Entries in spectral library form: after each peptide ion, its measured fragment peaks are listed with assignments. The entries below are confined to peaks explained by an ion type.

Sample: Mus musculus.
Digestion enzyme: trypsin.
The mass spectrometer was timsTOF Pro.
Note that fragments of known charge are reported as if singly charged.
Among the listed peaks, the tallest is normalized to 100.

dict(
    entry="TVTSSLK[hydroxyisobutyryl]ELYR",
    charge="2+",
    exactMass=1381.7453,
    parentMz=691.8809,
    ms2=[
    (284.160,3,"b3-H2O"),
    (338.184,5,"y2"),
    (371.193,4,"b4-H2O"),
    (451.266,4,"y3"),
    (458.228,5,"b5-H2O"),
    (532.296,2,"y8-H2O²⁺"),
    (571.307,3,"b6-H2O"),
    (580.310,20,"y4"),
    (589.325,2,"b6"),
    (785.450,4,"b7-H2O"),
    (794.441,29,"y5"),
    (907.523,13,"y6"),
    (932.493,2,"b8"),
    (976.555,2,"y7-H2O"),
    (994.557,18,"y7"),
    (1063.572,2,"y8-H2O"),
    (1081.588,35,"y8"),
    (1182.641,100,"y9"),
    (1281.714,4,"y10")
]
)
Confidence: strong